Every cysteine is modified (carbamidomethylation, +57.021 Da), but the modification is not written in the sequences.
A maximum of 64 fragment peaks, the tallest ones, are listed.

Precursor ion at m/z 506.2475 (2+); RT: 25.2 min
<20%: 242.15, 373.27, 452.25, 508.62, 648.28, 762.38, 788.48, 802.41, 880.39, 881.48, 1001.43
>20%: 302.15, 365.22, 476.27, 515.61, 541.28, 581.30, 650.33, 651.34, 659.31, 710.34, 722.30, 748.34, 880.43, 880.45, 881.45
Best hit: MGIEESFAK
Estimated confidence: near certain
Mods: none
Elemental formula: C44H70N10O15S
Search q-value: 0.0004
Measured neutral mass: 1010.480 Da
Matched peaks: [(710.34, "y6"), (880.45, "y8"), (581.30, "y5"), (302.15, "b3"), (365.22, "y3"), (452.25, "y4")]

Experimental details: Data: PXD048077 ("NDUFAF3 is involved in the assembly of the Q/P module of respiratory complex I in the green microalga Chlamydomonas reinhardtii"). The sample was taken from Chlamydomonas reinhardtii. Recorded for this sample: material: purified mitochondria; extract: immunoprecipitation eluate. Protein cleavage by trypsin. Source instrument: Q Exactive.